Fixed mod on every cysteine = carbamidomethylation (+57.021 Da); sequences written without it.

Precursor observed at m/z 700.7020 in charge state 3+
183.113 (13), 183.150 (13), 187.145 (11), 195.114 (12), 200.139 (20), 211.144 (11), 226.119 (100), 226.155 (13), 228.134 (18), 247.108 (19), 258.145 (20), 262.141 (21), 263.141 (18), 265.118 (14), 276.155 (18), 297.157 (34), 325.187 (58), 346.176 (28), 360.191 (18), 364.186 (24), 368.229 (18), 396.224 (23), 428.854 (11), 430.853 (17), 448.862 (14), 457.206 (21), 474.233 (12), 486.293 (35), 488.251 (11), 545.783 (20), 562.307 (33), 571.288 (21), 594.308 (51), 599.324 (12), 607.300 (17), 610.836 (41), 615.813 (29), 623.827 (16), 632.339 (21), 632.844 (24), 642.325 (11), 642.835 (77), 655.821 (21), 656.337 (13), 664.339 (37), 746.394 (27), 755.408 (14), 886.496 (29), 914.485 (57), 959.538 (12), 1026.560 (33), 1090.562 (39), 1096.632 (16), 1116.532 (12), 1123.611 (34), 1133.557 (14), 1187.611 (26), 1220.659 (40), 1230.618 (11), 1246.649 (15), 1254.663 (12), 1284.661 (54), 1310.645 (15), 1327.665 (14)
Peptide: APQVYTIPPPK(carb)EQM(ox)AKDK
Estimated confidence: unlikely
Could also be: APQVYTIPPPKEQM(ox)AK(carb)DK - unlikely
Precursor neutral mass: 2099.084 Da
Ions assigned, taking the likeliest candidate: {"y2 +DK": 262.14, "y9": 1133.56, "y10 +P": 1230.62, "y10^2+": 615.81, "y11 +P": 1327.67, "y11^2+": 664.34, "b3 +APQ": 297.16, "b4 +V": 396.22, "y9-17": 1116.53, "y10-17^2+": 607.30, "y11-17": 1310.65, "y11-64^2+": 632.34, "y11-17^2+": 655.82, "b6-18": 642.33, "b7-18": 755.41, "a4": 368.23, "y11-64^2+ M+1": 632.84}

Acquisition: Species sampled: Homo sapiens. Experimental condition: strain: HUDEP-2. Digest: trypsin. Precursors were fragmented using HCD; instrument: Q Exactive.